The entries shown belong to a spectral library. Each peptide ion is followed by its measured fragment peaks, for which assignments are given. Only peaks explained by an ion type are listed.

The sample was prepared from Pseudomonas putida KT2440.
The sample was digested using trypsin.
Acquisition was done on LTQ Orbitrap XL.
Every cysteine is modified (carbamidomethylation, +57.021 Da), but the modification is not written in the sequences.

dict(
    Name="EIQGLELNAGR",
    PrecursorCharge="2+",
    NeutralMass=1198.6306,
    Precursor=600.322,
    mz_array=[84.045,86.097,101.071,129.066,215.139,225.123,243.134,303.178,353.181,410.204,417.220,470.254,530.304,659.346,772.429,829.450,940.485,957.514],
    intensity_array=[18.1,37.4,62.7,9.0,85.9,17.8,11.1,4.8,28.5,48.6,25.6,63.7,56.6,77.1,14.4,100.0,14.0,38.6],
    annotation=["immonium E-H2O","immonium L/I","immonium Q","int AG","a2","b2-H2O","b2","y3","b3-H2O","b4-H2O","y4","y9-H2O^2","y5","y6","y7","y8","y9-NH3","y9"]
)
Match confidence: 99%